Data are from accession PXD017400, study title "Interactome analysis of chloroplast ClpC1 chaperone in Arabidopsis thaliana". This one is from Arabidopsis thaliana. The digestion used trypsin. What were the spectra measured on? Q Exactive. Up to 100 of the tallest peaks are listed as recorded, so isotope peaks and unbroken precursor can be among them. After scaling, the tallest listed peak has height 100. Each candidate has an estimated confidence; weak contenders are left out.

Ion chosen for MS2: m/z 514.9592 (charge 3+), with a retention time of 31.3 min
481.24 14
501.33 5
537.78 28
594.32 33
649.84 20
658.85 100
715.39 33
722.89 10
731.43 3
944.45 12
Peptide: LLELISEEDRGLR
Probability: 90%
Mods: none | Chemical formula: C66H115N19O23 | Theoretical neutral mass: 1541.8413 Da | Intensity explained: 95% | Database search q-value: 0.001 | Neutral mass: 1541.856 Da
Fragment annotation: y4 (501.33), y8^2 (481.24), y9^2 (537.78), y10^2 (594.32), y11^2 (658.85), y12^2 (715.39), y8-NH3 (944.45), y11-H2O^2 (649.84)